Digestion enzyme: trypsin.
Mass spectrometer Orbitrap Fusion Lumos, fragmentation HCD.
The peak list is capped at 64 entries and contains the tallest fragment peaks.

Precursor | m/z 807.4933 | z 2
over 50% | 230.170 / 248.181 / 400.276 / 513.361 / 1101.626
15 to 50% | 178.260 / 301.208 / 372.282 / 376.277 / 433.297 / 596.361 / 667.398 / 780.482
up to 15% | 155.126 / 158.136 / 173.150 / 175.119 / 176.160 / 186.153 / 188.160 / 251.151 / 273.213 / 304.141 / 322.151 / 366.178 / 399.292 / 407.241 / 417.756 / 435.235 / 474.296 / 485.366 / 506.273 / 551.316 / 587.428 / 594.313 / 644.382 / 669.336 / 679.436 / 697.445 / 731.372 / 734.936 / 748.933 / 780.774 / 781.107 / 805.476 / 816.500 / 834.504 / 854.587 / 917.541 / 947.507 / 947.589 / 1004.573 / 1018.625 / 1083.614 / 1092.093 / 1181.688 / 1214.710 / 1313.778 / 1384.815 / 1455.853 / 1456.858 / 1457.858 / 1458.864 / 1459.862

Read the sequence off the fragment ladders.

A precursor at m/z 807.4933 with charge 2+ means a neutral mass of 1612.972 Da.

y series (read from the C-terminus; start 19.018, water plus a proton):
y1 376.277: +357.259 = K(+229.16)
y2 433.297: +57.020 = G
y3 596.361: +163.064 = Y
y4 667.398: +71.037 = A
y5 780.482: +113.084 = L/I
y6 917.541: +137.059 = H
y7 1004.573: +87.032 = S
y8 1101.626: +97.053 = P
y9 1214.710: +113.084 = L/I
y10 1313.778: +99.068 = V
Final y -> MH+: 300.20 = A with the terminal +229.16

b ladder as read from the N-terminus, with a proton (1.007) as the base:
b1 301.208: +300.201 = A with the terminal +229.16
b2 400.276: +99.068 = V
b3 513.361: +113.085 = L/I
b5 697.445: +184.084 = a gap, perhaps P + S
b6 834.504: +137.059 = H
b7 947.589: +113.085 = L/I
b8 1018.625: +71.036 = A
b9 1181.688: +163.063 = Y
MH+ minus water minus the last b ion: 414.28 = a gap, perhaps G + K(+229.16)

Peptide matched to the spectrum: [+229.1629]-AVIPSHLAYGK[+229.1629], computed mass 1612.971 Da. Note that the steps do not separate L from I.

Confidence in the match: 99%
Matched peaks: 400.276 b2, 230.170 tag ion, 1101.626 y8, 513.361 b3, 301.208 b1, 667.398 y4, 596.361 y3, 376.277 y1, 372.282 a2, 780.482 y5, 433.297 y2, 273.213 a1, 485.366 a3, 917.541 y6, 834.504 b6, 506.273 internal PSHLA, 1004.573 y7, 435.235 internal IPSH, 697.445 b5, 1214.710 y9, 322.151 internal PSH, 1018.625 b8, 947.589 b7, 669.336 internal PSHLAY, 816.500 b6-H2O, 304.141 internal PSH-H2O, 251.151 internal HL, 1083.614 y8-H2O, 474.296 b7++, 417.756 b6++, 679.436 b5-H2O, 551.316 y8++, 1181.688 b9, 1313.778 y10